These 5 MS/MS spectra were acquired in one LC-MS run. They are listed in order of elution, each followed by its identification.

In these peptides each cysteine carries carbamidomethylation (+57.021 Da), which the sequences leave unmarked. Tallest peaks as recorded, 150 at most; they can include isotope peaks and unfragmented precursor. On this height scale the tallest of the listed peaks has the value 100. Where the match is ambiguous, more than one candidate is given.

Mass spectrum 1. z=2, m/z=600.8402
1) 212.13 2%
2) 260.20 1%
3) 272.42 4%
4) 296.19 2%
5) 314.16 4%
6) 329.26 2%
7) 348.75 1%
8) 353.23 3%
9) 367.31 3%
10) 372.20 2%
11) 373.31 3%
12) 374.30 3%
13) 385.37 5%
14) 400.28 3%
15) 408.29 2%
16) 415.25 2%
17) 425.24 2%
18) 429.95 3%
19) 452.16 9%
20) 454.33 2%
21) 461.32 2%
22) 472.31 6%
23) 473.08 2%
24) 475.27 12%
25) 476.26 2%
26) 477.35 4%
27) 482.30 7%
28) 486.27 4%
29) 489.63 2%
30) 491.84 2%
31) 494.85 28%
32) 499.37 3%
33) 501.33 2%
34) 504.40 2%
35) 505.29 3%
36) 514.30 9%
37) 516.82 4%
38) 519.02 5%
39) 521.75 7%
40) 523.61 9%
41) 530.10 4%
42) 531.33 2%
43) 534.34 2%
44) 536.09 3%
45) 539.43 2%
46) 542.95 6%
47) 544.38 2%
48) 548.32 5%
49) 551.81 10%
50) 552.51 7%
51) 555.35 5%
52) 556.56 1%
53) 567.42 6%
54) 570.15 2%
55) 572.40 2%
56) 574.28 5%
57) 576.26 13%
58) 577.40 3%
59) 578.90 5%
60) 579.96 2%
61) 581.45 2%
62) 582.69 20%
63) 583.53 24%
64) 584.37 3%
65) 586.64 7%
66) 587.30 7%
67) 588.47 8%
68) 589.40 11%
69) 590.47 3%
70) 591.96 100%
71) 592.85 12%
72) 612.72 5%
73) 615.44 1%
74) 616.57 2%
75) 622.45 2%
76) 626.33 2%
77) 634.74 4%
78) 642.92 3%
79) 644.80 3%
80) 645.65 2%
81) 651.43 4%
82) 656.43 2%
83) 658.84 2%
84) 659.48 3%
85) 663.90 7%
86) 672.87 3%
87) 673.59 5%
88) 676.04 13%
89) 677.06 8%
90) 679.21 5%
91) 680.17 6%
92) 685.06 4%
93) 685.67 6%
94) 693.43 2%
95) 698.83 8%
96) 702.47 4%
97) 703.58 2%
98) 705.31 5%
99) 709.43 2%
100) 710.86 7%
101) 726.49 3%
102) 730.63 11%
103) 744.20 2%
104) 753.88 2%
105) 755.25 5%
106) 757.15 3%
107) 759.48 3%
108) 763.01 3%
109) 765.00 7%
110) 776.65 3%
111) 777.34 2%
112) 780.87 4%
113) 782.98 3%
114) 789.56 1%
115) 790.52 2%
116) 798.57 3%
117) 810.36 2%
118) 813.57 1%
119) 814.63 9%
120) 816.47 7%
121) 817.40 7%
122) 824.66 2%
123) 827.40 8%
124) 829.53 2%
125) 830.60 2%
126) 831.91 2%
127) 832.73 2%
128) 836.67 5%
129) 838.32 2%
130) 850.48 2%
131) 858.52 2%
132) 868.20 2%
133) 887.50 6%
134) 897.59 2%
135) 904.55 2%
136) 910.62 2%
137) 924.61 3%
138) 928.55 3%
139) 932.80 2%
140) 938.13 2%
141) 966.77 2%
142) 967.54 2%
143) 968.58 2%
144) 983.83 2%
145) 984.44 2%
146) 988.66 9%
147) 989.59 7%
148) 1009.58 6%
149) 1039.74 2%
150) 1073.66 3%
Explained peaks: 475.27 = y4, 589.40 = y5, 702.47 = y6, 816.47 = y7, 887.50 = y8, 988.66 = y9, 494.85 = y9++, 314.16 = b3, 385.37 = b4, 499.37 = b5, 726.49 = b7, 827.40 = b8, 367.31 = b4-H2O, 482.30 = b5-NH3, 709.43 = b7-NH3, 1009.58 = b10-NH3, 591.96 = parent-H2O++, 476.26 = y4 isotope, 590.47 = y5 isotope, 703.58 = y6 isotope
Suggested sequence: VLTANLNTQAR (firm, 99%)
Calculated mass: 1199.6622 Da | Matched intensity: 30% | Protein match: BTB/POZ domain-containing protein 8 (Btbd8, D4A0X3) | Protein positions: 683-693 | Organism: Rattus norvegicus | Neutral mass: 1199.666 Da

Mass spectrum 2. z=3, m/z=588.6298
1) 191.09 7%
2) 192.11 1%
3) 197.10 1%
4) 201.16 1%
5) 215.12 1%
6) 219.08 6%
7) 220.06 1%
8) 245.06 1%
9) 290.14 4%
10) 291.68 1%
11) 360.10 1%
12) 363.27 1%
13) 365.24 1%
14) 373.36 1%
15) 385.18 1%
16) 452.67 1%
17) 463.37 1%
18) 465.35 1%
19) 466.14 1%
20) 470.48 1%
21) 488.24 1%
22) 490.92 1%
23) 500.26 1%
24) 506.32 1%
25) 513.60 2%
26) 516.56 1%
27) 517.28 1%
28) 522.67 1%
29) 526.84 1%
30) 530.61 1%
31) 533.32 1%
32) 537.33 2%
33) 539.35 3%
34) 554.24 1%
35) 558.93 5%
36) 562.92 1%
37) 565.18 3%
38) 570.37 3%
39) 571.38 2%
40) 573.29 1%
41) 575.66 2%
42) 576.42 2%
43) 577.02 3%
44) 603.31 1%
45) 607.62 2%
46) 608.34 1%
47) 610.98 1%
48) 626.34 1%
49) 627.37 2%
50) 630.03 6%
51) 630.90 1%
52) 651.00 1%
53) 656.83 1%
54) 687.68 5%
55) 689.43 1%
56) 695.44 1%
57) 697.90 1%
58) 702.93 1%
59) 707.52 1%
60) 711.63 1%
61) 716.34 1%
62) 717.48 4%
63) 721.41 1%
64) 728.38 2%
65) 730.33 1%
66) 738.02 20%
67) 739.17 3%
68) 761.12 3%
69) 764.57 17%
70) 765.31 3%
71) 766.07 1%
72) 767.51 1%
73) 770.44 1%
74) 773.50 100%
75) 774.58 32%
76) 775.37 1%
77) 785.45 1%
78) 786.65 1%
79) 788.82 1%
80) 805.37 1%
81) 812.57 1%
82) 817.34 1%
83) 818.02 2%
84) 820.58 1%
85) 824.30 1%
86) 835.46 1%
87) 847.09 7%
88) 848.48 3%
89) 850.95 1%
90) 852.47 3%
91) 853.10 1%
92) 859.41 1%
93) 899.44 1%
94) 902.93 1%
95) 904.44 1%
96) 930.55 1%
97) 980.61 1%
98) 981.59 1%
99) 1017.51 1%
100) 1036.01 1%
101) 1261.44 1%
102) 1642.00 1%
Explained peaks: 630.03 = y11++, 687.68 = y12++, 738.02 = y13++, 773.50 = y14++, 847.09 = y15++, 219.08 = b2, 290.14 = b3, 761.12 = b14++, 764.57 = y14-H2O++, 191.09 = a2
Suggested sequence: AFATDITDAEEDKIPK (firm, 99%)
Calculated mass: 1762.8625 Da | Matched intensity: 57% | Protein match: S-arrestin (Sag, P15887) | Protein positions: 152-167 | Organism: Rattus norvegicus | Neutral mass: 1762.868 Da

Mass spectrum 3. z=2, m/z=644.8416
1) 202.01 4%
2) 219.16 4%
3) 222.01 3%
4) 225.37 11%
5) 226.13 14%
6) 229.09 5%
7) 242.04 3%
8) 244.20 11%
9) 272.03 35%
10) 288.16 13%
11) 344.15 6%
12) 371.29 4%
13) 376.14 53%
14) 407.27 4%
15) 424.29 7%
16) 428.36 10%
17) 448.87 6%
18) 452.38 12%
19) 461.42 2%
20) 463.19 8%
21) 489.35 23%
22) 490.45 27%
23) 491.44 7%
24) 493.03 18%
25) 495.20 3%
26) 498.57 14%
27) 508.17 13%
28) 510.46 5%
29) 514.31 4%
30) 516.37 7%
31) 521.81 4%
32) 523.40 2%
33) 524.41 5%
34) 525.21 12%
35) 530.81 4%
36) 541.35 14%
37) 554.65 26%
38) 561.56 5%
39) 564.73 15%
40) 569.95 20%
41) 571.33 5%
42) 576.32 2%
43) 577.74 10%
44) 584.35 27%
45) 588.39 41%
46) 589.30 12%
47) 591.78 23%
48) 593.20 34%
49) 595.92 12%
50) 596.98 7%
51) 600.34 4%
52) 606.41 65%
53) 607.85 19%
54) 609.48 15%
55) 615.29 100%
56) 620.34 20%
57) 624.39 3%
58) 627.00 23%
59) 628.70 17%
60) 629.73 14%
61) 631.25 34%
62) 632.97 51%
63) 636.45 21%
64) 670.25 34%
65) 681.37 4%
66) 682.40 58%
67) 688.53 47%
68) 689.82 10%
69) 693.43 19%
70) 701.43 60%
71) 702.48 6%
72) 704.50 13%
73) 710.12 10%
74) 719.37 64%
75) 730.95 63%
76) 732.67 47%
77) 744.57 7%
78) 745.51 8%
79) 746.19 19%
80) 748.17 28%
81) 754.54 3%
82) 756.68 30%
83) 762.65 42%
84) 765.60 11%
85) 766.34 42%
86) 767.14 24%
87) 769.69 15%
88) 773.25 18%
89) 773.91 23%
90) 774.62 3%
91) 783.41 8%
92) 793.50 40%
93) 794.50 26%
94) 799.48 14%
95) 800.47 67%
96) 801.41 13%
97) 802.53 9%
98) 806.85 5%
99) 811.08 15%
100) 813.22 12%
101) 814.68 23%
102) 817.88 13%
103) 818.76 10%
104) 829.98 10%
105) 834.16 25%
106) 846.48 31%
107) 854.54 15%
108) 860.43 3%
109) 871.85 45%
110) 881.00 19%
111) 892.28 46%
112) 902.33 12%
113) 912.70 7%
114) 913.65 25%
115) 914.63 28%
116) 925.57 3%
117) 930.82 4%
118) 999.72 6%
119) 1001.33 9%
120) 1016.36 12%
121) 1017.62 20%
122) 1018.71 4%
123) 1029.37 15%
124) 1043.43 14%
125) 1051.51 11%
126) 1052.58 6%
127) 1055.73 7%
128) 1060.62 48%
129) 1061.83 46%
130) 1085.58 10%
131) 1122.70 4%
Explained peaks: 376.14 = y4, 489.35 = y5, 701.43 = y7, 1017.62 = y10, 272.03 = b3, 588.39 = b6, 800.47 = b8, 799.48 = y8-NH3, 783.41 = b8-NH3, 244.20 = a3, 589.30 = b6 isotope, 702.48 = y7 isotope, 801.41 = b8 isotope, 1018.71 = y10 isotope
Suggested sequence: GDVSNDVLLTGAK (good, 85%)
Calculated mass: 1287.6670 Da | Matched intensity: 15% | Protein match: Gliomedin (Gldn, Q80WL1) | Protein positions: 220-232 | Organism: Rattus norvegicus | Neutral mass: 1287.669 Da

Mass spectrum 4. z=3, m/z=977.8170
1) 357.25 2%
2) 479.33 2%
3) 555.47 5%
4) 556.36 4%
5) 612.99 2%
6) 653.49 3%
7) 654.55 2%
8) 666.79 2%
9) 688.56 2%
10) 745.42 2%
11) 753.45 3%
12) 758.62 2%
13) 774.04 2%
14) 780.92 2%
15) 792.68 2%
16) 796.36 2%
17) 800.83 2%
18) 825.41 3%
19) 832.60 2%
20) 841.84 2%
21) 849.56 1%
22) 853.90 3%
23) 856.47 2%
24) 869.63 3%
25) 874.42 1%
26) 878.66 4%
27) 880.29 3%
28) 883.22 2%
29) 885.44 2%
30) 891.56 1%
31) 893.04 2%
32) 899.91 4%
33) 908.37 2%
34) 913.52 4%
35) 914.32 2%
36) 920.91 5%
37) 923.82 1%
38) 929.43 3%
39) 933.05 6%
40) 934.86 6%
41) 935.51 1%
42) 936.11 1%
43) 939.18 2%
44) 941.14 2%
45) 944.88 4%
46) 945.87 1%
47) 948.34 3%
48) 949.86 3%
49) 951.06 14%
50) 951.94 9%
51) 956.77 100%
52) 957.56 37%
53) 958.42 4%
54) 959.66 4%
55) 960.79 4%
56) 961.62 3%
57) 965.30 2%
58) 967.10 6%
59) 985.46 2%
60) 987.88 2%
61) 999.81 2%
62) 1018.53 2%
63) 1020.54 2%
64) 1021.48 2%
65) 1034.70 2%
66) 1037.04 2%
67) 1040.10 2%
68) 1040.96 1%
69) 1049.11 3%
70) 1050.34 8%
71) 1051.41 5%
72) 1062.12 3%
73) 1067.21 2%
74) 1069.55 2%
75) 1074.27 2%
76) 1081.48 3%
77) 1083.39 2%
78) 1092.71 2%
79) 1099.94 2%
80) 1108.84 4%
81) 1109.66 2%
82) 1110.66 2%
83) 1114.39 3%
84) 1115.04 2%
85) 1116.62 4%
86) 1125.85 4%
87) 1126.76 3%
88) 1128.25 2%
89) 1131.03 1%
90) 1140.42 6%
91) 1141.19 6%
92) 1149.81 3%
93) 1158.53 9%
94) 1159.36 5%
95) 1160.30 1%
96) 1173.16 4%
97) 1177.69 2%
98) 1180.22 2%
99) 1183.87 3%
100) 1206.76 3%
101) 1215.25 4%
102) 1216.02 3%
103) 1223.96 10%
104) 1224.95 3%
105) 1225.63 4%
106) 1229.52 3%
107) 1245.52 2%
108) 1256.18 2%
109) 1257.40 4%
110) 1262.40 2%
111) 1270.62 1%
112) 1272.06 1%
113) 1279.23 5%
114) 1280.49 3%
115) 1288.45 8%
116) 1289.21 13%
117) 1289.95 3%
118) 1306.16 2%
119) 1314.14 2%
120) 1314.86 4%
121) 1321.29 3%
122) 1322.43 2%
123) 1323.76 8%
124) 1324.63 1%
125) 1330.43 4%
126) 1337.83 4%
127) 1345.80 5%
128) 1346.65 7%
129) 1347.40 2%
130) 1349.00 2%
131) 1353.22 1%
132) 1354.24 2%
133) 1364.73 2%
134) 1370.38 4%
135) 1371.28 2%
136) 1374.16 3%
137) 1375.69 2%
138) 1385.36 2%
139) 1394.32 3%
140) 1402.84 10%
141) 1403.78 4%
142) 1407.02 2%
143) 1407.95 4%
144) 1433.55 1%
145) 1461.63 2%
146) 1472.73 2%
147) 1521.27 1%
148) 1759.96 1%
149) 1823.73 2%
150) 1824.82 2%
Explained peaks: 357.25 = y3, 653.49 = y6, 1323.76 = y11, 956.77 = y16++, 1050.34 = y18++, 1158.53 = y20++, 1345.80 = y23++, 1062.12 = b18++, 1223.96 = b21++, 654.55 = y6 isotope, 1324.63 = y11 isotope
Suggested sequence: KLNFNSEGEAEELM[Oxidation]VDNWRPAQPLK (firm, 99%)
Calculated mass: 2930.4233 Da | Matched intensity: 25% | Protein match: Carbonic anhydrase 2 (Ca2, P27139) | Protein positions: 227-251 | Organism: Rattus norvegicus | Neutral mass: 2930.429 Da

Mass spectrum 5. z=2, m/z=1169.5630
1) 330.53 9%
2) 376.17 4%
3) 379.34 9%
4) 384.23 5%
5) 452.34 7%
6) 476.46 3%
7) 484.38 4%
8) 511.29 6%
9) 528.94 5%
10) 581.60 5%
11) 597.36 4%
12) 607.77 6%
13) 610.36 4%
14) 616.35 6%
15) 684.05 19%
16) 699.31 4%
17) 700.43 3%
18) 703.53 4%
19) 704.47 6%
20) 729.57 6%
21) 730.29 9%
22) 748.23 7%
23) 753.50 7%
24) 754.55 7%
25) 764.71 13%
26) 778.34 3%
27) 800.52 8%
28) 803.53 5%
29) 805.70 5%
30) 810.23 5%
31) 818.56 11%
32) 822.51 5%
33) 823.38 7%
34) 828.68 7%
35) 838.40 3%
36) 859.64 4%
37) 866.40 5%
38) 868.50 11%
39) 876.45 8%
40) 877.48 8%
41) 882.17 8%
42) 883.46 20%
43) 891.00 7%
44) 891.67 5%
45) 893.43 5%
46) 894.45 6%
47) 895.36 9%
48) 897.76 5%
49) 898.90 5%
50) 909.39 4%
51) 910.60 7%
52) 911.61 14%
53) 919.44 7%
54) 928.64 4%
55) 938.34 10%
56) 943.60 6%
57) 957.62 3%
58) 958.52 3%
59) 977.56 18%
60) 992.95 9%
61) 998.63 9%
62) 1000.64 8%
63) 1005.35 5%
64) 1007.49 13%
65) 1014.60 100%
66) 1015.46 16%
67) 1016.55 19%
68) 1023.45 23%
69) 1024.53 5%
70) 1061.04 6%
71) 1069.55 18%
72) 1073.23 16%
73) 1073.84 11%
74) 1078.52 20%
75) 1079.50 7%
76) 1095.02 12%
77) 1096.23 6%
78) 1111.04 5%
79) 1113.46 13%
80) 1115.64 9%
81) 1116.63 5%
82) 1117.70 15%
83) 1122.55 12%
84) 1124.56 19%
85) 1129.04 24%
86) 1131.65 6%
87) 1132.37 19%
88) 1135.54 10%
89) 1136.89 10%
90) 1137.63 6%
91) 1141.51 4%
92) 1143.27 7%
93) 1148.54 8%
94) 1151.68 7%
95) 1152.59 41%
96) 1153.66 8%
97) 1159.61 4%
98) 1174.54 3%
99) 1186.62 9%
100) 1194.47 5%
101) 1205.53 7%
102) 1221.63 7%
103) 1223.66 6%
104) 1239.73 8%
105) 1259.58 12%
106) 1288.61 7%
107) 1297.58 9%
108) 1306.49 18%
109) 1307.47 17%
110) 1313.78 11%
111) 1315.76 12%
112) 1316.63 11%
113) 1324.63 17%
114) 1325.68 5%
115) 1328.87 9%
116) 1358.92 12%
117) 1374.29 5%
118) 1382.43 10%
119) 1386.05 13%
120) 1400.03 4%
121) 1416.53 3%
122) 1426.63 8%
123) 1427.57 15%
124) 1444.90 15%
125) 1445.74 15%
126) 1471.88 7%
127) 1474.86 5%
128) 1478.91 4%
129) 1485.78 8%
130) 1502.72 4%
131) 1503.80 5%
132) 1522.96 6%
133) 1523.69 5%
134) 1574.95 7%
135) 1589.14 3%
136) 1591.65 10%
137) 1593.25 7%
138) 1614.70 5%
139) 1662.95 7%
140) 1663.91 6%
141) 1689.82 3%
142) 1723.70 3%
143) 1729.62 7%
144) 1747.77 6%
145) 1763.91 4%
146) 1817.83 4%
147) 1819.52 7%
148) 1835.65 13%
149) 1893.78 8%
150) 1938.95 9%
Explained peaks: 616.35 = y6, 703.53 = y7, 818.56 = y8, 1014.60 = y10, 1115.64 = y11, 1186.62 = y12, 1315.76 = y13, 1444.90 = y14, 1662.95 = y16, 1938.95 = y18, 1069.55 = y20++, 894.45 = b8, 1023.45 = b9, 1152.59 = b10, 1223.66 = b11, 1324.63 = b12, 800.52 = y8-H2O, 511.29 = b5-H2O, 730.29 = b7-NH3, 876.45 = b8-H2O, 1135.54 = b10-NH3, 1205.53 = b11-H2O, 1502.72 = b14-H2O, 1503.80 = b14-NH3, 1817.83 = b17-H2O, 866.40 = a8, 1124.56 = a10, 1015.46 = y10 isotope, 1024.53 = b9 isotope, 1116.63 = y11 isotope, 1153.66 = b10 isotope, 1316.63 = y13 isotope, 1325.68 = b12 isotope, 1445.74 = y14 isotope, 1663.91 = y16 isotope
Suggested sequence: SLAQEM[Oxidation]AFEEATPVDSLGGEKI (firm, 99%)
Calculated mass: 2337.1046 Da | Matched intensity: 33% | Neutral mass: 2337.111 Da

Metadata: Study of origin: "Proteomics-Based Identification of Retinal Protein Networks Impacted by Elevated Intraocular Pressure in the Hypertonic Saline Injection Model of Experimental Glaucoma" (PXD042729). Taxonomy: Rattus norvegicus. Experimental condition: strain: Brown Norway; material: retina; health: ocular hypertension; treatment: hypertonic saline episcleral vein injection; time: 3 weeks after ocular hypertension. The protein sample was treated with trypsin for digestion. The experiment used LTQ Orbitrap Velos as its mass spectrometer. Low-resolution MS/MS; allow 0.5 m/z on fragment masses.